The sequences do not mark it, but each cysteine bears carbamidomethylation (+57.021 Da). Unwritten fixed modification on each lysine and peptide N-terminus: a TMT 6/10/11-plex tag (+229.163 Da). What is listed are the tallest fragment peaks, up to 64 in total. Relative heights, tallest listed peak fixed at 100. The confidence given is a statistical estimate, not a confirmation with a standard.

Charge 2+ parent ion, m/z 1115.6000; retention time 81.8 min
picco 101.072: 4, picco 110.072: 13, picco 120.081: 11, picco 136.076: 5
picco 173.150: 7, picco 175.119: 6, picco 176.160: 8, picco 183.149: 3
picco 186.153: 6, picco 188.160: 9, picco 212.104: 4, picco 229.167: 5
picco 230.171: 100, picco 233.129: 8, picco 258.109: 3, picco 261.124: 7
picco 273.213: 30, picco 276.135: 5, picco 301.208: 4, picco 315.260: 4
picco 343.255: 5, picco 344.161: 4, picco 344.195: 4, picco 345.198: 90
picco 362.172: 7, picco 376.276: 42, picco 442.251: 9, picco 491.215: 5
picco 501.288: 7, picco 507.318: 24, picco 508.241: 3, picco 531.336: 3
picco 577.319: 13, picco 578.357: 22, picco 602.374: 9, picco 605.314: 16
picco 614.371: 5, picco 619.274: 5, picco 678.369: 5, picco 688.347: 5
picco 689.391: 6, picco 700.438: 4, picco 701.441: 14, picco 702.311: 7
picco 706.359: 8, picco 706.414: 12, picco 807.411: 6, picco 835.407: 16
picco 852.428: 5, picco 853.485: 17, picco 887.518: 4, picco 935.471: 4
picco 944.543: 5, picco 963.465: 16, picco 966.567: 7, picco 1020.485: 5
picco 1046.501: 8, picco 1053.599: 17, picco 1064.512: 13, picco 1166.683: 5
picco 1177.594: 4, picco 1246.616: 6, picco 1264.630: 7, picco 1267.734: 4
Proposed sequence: DPYTEQTISLFQAMK
Probability: 99%
Modifications: only the fixed ones
Formula: C95[13C]8H162N20[15N]2O30S
Share of listed intensity explained: 76%
Bonds covered: 14 of 14
Source protein: Plectin (Plec, Q9QXS1)
Order not fixed by the main ion series: none
Matched peaks:
* 230.171 = tag ion
* 345.198 = b1
* 376.276 = y1
* 507.318 = y2
* 578.357 = y3
* 1053.599 = y7
* 853.485 = y5
* 963.465 = b6
* 835.407 = b5
* 605.314 = b3
* 577.319 = a3
* 1064.512 = b7
* 706.414 = y4
* 120.081 = immonium F
* 442.251 = b2
* 706.359 = b4
* 1046.501 = b7-H2O
* 233.129 = internal PY-CO
* 966.567 = y6
* 261.124 = internal PY
* 1264.630 = b9
* 362.172 = internal PYT
* 1246.616 = b9-H2O
* 807.411 = a5
* 689.391 = y4-NH3
* 688.347 = b4-H2O
* 491.215 = internal PYTE
* 276.135 = internal FQ
* 1166.683 = y8
* 678.369 = a4
* 619.274 = internal PYTEQ
* 136.076 = immonium Y
* 1177.594 = b8
* 344.161 = internal PYT-H2O
* 935.471 = a6
* 1267.734 = y9
* 101.072 = immonium Q
* 258.109 = internal EQ

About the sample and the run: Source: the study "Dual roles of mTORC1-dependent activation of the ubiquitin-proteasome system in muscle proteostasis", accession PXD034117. Species of origin: Mus musculus. Proteomics of mouse muscle with chronic mTORC1 stimulation through muscle-specific Tsc1 deletion, with or without PKB/Akt stimulation, compared with controls. The study tests how mTORC1 drives ubiquitin-proteasome system stimulation and muscle atrophy. Recorded for this sample: material: skeletal muscle. Enzyme: trypsin. The data come from Q Exactive HF.